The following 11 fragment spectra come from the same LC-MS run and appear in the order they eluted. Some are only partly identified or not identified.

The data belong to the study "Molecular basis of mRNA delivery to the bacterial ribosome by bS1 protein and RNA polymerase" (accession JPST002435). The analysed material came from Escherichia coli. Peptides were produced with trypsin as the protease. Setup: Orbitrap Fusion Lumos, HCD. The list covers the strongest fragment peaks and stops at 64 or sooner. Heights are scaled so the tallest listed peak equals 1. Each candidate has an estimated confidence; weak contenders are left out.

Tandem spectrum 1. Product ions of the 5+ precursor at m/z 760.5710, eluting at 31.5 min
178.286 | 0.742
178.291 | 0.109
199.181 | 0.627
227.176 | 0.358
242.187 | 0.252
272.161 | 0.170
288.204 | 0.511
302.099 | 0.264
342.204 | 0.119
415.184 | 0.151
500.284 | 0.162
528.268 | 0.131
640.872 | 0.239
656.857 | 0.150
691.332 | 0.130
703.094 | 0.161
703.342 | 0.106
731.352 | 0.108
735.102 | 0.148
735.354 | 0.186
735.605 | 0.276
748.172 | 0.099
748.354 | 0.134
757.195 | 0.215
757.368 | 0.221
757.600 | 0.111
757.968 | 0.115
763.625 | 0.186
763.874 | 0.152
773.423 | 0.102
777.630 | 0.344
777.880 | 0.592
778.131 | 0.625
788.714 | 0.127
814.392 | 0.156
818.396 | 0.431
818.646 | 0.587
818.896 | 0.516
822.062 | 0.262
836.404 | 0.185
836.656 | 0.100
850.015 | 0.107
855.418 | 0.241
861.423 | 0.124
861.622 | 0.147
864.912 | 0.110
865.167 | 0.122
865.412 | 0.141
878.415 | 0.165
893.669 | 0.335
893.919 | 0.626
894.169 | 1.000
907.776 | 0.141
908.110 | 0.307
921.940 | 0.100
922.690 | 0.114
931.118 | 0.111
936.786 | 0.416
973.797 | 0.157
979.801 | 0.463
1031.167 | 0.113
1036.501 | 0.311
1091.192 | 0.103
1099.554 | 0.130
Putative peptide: LLDDAYGIESGTVTTIHSAM[Oxidation]HDQQVIDAYHPDLR selected as M+1, 85% / something else, 15%
Mods: oxidation on M20
Formula: C164H253N45O57S
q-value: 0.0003
Peak assignments:
288.204  y2
500.284  y4
1099.554  y9
822.062  y21+++
907.776  y24+++
936.786  y25+++
979.801  y26+++
1036.501  y28+++
227.176  b2
342.204  b3
528.268  b5
691.332  b6
748.354  b7
199.181  a2
302.099  int(DDA)
415.184  int(LDDA)
908.110  y24+++ isotope

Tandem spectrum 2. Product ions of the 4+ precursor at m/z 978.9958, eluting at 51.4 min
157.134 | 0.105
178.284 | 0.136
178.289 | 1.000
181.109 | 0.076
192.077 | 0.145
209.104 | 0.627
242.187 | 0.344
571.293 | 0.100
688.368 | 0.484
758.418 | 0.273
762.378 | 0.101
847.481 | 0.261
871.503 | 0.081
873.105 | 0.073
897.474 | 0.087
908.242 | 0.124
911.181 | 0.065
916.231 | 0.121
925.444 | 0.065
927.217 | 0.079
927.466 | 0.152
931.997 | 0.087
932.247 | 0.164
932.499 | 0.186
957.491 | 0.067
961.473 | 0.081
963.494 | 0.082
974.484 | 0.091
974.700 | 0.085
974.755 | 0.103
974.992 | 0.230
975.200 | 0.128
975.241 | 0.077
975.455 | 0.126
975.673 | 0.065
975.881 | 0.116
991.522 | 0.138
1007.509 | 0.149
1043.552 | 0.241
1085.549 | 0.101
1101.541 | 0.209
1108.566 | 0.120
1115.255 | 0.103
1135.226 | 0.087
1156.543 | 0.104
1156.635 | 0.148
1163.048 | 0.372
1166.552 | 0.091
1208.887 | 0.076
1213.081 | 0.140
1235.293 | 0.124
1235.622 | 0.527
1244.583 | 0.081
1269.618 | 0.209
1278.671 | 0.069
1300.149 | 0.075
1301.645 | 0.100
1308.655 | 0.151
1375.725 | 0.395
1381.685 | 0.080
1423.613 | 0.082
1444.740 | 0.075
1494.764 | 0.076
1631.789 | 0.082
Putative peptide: AHPDVELYTASIDQGLN[Deamidated]EHGYIIPGLGDAGDKIFGTK, 60% / AHPDVELYTASIDQ[Deamidated]GLNEHGYIIPGLGDAGDKIFGTK, 25% / something else, 15%
These differ only in where the modification sits.
Peak assignments, assuming the first:
1108.566  y11
1278.671  y13
1375.725  y14
688.368  y14++
1308.655  y25++
1494.764  y29++
1235.622  y35+++
209.104  b2
762.378  b7
925.444  b8
1156.543  b21++
1213.081  b22++
1269.618  b23++
1300.149  y25-NH3++
1166.552  b11-H2O
181.109  a2
974.484  parent-H2O++++

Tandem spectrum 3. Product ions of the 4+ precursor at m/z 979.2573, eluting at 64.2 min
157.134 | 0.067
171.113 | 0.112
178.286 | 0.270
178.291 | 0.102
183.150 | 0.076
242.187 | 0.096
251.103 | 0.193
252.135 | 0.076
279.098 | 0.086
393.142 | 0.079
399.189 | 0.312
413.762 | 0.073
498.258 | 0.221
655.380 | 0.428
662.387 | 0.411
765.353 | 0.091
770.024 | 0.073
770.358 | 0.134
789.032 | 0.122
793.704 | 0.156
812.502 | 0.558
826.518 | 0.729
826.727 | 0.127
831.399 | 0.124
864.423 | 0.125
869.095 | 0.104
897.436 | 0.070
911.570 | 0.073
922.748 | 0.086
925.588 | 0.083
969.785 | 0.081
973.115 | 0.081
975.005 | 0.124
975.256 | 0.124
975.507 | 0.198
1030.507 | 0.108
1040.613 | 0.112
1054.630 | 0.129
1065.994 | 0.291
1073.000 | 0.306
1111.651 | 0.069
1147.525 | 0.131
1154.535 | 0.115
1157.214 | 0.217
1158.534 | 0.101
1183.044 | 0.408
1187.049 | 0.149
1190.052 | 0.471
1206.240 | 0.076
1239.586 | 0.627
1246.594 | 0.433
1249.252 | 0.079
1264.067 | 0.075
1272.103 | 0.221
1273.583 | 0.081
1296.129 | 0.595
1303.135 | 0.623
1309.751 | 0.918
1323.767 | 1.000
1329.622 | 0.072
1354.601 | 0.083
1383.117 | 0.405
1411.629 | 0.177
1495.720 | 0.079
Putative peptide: unassigned

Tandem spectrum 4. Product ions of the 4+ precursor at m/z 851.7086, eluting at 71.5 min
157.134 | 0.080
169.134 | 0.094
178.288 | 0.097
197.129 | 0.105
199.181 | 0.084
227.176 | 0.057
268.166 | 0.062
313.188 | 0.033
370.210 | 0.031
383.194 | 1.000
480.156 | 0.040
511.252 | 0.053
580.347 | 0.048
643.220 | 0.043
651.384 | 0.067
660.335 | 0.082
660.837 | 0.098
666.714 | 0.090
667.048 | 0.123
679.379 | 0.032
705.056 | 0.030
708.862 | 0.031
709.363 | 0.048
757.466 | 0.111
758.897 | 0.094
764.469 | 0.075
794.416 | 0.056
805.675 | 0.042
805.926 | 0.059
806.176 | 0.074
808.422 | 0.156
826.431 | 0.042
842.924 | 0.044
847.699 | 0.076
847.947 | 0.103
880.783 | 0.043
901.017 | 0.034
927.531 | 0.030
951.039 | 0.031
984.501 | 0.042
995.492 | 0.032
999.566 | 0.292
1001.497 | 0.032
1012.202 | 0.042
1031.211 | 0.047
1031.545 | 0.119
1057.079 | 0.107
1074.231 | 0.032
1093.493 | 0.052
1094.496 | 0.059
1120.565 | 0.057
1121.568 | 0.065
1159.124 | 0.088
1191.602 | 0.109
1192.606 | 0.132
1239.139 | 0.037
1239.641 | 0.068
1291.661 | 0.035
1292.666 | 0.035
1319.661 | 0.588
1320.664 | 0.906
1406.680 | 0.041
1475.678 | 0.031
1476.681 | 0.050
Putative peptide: LAQGPIALYC[Carbamidomethyl]GFDPTADSLHLGHLVPLLC[Propionamide]LK, 30% / something else, 70%
Peak assignments:
757.466  y6
951.039  y17++
999.566  y18++
666.714  y18+++
1057.079  y19++
705.056  y19+++
1159.124  y21++
1239.139  y22++
826.431  y22+++
1320.664  y23++
880.783  y23+++
1012.202  y27+++
1031.211  y28+++
805.675  y29++++
313.188  b3
370.210  b4
580.347  b6
651.384  b7
764.469  b8
927.531  b9
1291.661  b12
1406.680  b13
157.134  a2
268.166  int(GPI)
480.156  int(C[Carbamidomethyl]GFD)
667.048  y18+++ isotope
805.926  y29++++ isotope
806.176  y29++++ 2nd isotope
1031.545  y28+++ isotope
1239.641  y22++ isotope
1292.666  b12 isotope

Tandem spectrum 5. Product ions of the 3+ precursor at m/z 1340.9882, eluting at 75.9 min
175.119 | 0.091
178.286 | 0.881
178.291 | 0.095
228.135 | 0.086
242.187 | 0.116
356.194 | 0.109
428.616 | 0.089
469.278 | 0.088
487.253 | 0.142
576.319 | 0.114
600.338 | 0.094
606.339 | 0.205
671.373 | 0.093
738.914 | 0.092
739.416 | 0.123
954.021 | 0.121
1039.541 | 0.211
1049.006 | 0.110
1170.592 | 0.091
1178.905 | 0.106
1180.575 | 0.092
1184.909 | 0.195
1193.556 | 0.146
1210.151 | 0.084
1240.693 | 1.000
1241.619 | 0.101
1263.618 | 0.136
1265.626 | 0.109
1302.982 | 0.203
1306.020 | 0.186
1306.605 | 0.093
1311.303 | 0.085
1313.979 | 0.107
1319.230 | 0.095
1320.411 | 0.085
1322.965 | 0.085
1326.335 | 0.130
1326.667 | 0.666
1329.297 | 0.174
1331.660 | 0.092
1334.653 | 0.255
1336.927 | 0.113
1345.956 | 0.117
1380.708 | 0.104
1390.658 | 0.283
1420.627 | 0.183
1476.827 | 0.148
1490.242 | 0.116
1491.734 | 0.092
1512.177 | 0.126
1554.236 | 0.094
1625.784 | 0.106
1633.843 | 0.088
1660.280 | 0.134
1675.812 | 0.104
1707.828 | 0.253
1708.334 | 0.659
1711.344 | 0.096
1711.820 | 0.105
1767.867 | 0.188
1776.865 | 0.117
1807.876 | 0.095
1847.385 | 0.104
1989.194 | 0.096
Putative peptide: Q[Deamidated]AVEGMKPFFGVQAGDLFIATTGYTGEAGYEIALPNEK, 40% / QAVEGMKPFFGVQ[Deamidated]AGDLFIATTGYTGEAGYEIALPNEK, 10% / something else, 50%
These differ only in where the modification sits.
Peak assignments, assuming the first:
487.253  y4
600.338  y5
671.373  y6
1711.820  y16
1193.556  b11
1491.734  b14
1776.865  b17
1265.626  b24++
1675.812  b32++
1711.344  b33++
1767.867  b34++
1170.592  y22-H2O++
1807.876  b35-NH3++

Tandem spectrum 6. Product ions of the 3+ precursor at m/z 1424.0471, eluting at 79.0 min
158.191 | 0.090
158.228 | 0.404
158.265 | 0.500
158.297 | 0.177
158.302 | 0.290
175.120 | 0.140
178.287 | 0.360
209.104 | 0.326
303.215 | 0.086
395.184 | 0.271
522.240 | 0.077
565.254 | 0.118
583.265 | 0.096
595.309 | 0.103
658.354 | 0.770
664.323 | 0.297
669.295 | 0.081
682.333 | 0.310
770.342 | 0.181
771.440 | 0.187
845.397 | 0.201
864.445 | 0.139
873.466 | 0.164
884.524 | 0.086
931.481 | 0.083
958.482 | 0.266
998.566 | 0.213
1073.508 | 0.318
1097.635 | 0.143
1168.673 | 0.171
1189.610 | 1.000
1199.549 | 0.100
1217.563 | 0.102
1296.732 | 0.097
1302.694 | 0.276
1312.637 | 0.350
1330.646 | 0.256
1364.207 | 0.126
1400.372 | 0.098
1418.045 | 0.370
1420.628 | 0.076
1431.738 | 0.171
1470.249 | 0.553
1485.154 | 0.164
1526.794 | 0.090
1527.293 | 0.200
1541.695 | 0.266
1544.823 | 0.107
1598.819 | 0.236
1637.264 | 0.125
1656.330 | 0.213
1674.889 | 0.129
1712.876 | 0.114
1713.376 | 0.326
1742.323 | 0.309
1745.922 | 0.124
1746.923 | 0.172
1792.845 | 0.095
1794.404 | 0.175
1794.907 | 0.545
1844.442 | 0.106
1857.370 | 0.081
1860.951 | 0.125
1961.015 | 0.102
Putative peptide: AHWSTVYLDGSLPDSQIYYLVDASYQQAVNLLPEEKR selected as M+1, 99%
Mods: none
Formula: C194H290N48O61
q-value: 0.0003
Peak assignments:
175.120  y1
303.215  y2
658.354  y5
771.440  y6
884.524  y7
998.566  y8
1097.635  y9
1168.673  y10
1296.732  y11
1674.889  y14
1745.922  y15
873.466  y15++
1860.951  y16
1364.207  y23++
1470.249  y25++
1526.794  y26++
1598.819  y28++
1656.330  y29++
1712.876  y30++
1794.404  y31++
209.104  b2
395.184  b3
583.265  b5
682.333  b6
845.397  b7
958.482  b8
1073.508  b9
1217.563  b11
1330.646  b12
565.254  b5-H2O
664.323  b6-H2O
1199.549  b11-H2O
1312.637  b12-H2O
1418.045  parent-NH3+++
1527.293  y26++ isotope
1713.376  y30++ isotope
1746.923  y15 isotope
1794.907  y31++ isotope

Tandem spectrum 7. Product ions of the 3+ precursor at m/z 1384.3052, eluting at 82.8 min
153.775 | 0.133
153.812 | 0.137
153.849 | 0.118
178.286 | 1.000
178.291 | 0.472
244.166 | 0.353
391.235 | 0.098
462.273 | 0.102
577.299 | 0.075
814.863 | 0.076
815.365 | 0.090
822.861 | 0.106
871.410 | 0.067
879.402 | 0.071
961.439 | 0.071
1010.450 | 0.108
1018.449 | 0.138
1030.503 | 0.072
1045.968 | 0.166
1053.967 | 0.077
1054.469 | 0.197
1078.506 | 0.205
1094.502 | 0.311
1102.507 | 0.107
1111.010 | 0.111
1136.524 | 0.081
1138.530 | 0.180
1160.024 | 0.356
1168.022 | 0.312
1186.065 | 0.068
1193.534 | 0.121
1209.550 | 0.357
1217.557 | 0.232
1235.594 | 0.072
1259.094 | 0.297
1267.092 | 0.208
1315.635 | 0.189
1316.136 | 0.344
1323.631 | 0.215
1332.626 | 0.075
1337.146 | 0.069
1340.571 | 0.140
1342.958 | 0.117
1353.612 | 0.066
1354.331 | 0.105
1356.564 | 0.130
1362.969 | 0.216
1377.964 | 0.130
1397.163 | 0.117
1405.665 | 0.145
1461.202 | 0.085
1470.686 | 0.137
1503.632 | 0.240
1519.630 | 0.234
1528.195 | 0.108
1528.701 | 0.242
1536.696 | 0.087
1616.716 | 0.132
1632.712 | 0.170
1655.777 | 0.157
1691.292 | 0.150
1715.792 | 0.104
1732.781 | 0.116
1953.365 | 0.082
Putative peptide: TYLNGDHVTHPDFMLYDALDVVFYMDPMC[Carbamidomethyl]LDAFPK, 75% / something else, 25%
Peak assignments:
244.166  y2
391.235  y3
462.273  y4
577.299  y5
1078.506  y9
1193.534  y10
1138.530  b10
814.863  b14++
871.410  b15++
1010.450  b17++
1045.968  b18++
1102.507  b19++
1160.024  b20++
1209.550  b21++
1259.094  b22++
1332.626  b23++
1323.631  b23-H2O++
1470.686  b25-H2O++
1528.195  b26-H2O++
815.365  b14++ isotope
1528.701  b26-H2O++ isotope

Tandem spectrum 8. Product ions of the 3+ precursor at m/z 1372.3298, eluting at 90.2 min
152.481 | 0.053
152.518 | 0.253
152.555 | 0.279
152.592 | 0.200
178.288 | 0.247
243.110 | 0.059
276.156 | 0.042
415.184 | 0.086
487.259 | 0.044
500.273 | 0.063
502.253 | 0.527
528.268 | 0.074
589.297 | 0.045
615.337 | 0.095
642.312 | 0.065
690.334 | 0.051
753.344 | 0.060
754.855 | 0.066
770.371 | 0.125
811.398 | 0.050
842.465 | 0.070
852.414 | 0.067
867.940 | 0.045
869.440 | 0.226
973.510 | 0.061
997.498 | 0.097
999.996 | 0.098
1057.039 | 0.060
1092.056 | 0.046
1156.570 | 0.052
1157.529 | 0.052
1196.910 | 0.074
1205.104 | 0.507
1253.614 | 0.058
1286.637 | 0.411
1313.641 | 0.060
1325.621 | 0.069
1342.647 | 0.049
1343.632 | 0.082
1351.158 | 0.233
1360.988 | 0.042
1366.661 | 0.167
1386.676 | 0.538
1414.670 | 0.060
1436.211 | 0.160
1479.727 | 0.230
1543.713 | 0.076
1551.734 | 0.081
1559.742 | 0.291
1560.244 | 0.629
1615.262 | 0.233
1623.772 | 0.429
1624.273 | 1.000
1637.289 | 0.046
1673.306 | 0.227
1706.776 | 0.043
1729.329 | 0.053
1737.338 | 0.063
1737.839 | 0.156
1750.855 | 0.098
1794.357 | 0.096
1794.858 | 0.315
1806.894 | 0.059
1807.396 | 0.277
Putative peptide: IEDGINQVQC[Carbamidomethyl]SVAEYPEAITYLLEQYDRVEAEE[Methyl]AR, 40% / IEDGINQVQC[Carbamidomethyl]SVAEYPEAITYLLEQYDRVEAE[Methyl]EAR, 40% / something else, 20%
These differ only in where the modification sits.
Peak assignments, assuming the first:
589.297  y5
973.510  y8
487.259  y8++
690.334  y11++
754.855  y12++
811.398  y13++
867.940  y14++
999.996  y16++
1092.056  y18++
1156.570  y19++
1205.104  y20++
1286.637  y21++
1351.158  y22++
1386.676  y23++
1436.211  y24++
1479.727  y25++
1559.742  y26++
1623.772  y27++
1673.306  y28++
1737.338  y29++
1794.357  y30++
415.184  b4
528.268  b5
642.312  b6
770.371  b7
869.440  b8
997.498  b9
1157.529  b10
1343.632  b12
1414.670  b13
1543.713  b14
1706.776  b15
1342.647  y22-NH3++
1615.262  y27-NH3++
753.344  b7-NH3
852.414  b8-NH3
1325.621  b12-H2O
500.273  a5
1366.661  parent-NH3+++
243.110  int(NQ)
1560.244  y26++ isotope
1624.273  y27++ isotope
1737.839  y29++ isotope
1794.858  y30++ isotope

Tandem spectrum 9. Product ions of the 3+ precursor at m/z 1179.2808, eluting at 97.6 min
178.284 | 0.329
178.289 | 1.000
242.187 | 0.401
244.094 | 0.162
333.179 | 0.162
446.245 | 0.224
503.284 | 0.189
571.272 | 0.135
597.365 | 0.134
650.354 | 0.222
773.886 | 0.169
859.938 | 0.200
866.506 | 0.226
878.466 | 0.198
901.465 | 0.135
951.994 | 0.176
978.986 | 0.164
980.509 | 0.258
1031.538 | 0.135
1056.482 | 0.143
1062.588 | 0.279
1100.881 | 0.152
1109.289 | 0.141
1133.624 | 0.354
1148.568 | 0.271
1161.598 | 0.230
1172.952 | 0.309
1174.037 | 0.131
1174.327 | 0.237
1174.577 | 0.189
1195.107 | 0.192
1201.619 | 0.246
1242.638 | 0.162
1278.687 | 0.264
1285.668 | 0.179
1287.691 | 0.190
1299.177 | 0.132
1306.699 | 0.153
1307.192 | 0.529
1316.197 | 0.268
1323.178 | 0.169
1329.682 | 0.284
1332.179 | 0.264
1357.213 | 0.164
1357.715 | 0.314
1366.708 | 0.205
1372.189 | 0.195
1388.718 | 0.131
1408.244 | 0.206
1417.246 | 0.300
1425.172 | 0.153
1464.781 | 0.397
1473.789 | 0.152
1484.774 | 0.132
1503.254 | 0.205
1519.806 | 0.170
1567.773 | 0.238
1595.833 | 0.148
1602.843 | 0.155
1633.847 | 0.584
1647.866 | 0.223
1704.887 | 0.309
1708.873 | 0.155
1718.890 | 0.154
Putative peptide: KGTE[Methyl]IVANAIADSEAFSIAGGGDTLAAIDLFGIADK, 15% / KGTEIVANAIADSE[Methyl]AFSIAGGGDTLAAIDLFGIADK, 15% / KGTEIVANAIAD[Methyl]SEAFSIAGGGDTLAAIDLFGIADK, 5% / something else, 65%
These differ only in where the modification sits.
Peak assignments, assuming the first:
333.179  y3
503.284  y5
650.354  y6
878.466  y8
1062.588  y10
1133.624  y11
1519.806  y15
1633.847  y17
1704.887  y18
1484.774  b15
859.938  b17++
951.994  b19++
980.509  b20++
1329.682  b28++

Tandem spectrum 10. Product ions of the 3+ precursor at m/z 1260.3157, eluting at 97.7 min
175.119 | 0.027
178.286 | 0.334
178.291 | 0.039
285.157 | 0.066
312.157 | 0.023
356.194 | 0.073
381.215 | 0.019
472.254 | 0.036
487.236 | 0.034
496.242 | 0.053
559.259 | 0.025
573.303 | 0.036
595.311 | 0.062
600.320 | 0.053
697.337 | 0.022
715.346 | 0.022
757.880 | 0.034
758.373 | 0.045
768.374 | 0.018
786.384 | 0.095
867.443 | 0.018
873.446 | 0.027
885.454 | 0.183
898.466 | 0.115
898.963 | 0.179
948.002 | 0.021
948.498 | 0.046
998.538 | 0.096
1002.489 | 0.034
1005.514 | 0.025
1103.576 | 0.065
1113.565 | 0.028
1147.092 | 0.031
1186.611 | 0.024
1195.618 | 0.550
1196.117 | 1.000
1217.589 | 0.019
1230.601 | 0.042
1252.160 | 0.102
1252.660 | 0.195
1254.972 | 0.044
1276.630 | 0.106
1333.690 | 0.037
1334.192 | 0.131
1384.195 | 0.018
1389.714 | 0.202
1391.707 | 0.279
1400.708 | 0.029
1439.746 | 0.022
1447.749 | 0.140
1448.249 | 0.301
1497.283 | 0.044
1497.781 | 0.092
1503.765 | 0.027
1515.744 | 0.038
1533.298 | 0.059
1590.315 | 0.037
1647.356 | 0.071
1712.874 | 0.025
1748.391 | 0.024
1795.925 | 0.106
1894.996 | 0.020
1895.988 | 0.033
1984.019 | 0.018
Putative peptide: no peptide assigned

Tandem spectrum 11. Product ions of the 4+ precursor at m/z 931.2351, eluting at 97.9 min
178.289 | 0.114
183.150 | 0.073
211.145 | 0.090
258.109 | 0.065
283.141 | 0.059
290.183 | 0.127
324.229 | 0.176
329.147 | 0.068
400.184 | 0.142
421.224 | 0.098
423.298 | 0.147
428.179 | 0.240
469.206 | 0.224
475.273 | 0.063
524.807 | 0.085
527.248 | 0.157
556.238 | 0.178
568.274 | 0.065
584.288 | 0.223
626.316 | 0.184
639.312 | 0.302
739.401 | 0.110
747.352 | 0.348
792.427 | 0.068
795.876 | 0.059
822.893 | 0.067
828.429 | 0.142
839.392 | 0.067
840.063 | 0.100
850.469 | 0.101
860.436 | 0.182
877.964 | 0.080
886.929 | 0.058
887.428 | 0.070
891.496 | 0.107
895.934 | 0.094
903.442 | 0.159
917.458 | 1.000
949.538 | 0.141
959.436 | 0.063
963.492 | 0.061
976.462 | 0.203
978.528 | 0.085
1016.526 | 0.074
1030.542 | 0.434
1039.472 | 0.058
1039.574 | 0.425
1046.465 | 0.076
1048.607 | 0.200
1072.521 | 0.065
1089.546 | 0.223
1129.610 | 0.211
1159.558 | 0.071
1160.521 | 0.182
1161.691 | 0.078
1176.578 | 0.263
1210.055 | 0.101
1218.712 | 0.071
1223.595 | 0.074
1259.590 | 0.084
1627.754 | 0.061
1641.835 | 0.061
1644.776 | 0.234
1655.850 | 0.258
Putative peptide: ALMMSTNNILSPANGEPIIVPSQDVVLGLYYMTR[Methyl], 40% / something else, 60%
Peak assignments:
290.183  y2
421.224  y3
584.288  y4
747.352  y5
860.436  y6
917.458  y7
1030.542  y8
1129.610  y9
1655.850  y14
828.429  y14++
877.964  y15++
1039.574  y18++
976.462  b9
1089.546  b10
1176.578  b11
1644.776  b16
959.436  b9-NH3
1072.521  b10-NH3
1159.558  b11-NH3
1627.754  b16-NH3
183.150  int(PI-CO)
211.145  int(PI)
283.141  int(PAN)
324.229  int(PII)
423.298  int(PIIV)
428.179  int(PSQD)
469.206  int(PANGE)
527.248  int(PSQDV)
626.316  int(PSQDVV)